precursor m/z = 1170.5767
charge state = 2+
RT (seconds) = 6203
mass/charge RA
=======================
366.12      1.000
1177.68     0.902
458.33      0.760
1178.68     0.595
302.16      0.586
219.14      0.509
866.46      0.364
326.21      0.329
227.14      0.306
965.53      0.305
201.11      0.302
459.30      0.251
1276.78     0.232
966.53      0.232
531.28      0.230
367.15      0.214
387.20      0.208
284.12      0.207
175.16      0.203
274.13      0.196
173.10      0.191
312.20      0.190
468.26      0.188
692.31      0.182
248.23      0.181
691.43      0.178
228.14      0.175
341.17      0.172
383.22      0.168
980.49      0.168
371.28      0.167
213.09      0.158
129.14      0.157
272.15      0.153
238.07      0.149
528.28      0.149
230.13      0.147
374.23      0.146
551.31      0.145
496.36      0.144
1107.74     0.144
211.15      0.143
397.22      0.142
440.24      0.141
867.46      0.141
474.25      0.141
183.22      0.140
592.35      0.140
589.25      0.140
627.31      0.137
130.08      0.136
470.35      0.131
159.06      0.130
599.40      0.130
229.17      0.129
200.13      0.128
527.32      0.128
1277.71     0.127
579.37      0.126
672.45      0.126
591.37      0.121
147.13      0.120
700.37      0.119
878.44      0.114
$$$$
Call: SLIGTDAFQEADITGMTMPITK - 90%
Molecular formula: C101H166N24O35S2; Theoretical neutral mass: 2339.1389 Da; Mass error: -0.0 ppm; Matched intensity: 20%; Bonds covered: 7 of 21; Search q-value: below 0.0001; From protein: Acetolactate synthase (ilvB, I7FZV4); Residues: 139-160; Protein's organism: Mycolicibacterium smegmatis; Neutral mass: 2339.139 Da; Order taken from the database: S1-L2, I3-G4, T5-T14, G15-T17, P19-I20
Ions assigned:
m/z 129.14: y1-H2O
m/z 147.13: y1
m/z 173.10: a2
m/z 183.22: b2-H2O
m/z 201.11: b2
m/z 230.13: y2-H2O
m/z 248.23: y2
m/z 371.28: b4
m/z 440.24: y4-H2O
m/z 458.33: y4
m/z 459.30: y4 13C
m/z 589.25: y5
m/z 672.45: y6-H2O
m/z 878.44: y8

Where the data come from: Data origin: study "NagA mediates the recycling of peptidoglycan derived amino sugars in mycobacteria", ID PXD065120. In terms of species, the sample is from Mycolicibacterium smegmatis. Recorded for this sample: material: whole cells; medium: Middlebrook 7H9; time: mid-exponential phase (OD600 0.8); genotype: nagA deletion mutant. The digesting enzyme was trypsin. Instrument | Orbitrap Fusion. Expect fragment mass errors of up to 0.5 m/z.